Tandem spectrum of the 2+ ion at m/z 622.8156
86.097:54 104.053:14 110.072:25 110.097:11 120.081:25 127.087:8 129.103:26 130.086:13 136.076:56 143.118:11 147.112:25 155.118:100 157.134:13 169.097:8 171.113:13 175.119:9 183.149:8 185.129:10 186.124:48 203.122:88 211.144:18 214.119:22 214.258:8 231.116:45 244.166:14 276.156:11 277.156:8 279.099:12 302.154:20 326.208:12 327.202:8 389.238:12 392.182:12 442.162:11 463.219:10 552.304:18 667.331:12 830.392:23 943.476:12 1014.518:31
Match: VMALYDYLEK - almost certain
Elemental formula: C58H89N11O17S; Monoisotopic mass: 1243.6159 Da; Intensity explained: 61%; Bonds covered: 8 of 9; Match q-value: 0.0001; Precursor neutral mass: 1243.617 Da
Peaks accounted for:
| m/z | ion |
|---|---|
| 86.097 | imm. L/I |
| 104.053 | imm. M |
| 129.103 | y1-H2O |
| 130.086 | y1-NH3 |
| 136.076 | imm. Y |
| 147.112 | y1 |
| 157.134 | internal-AL-CO |
| 185.129 | internal-AL |
| 203.122 | a2 |
| 231.116 | b2 |
| 276.156 | y2 |
| 277.156 | internal-LY |
| 279.099 | internal-YD |
| 302.154 | b3 |
| 389.238 | y3 |
| 392.182 | internal-LYD |
| 442.162 | internal-YDY |
| 463.219 | internal-ALYD |
| 552.304 | y4 |
| 667.331 | y5 |
| 830.392 | y6 |
| 943.476 | y7 |
| 1014.518 | y8 |

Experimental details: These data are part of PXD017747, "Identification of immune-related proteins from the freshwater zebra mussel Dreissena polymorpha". The material is from Dreissena polymorpha. Proteins were subjected to digestion with trypsin. Acquired on Q Exactive HF.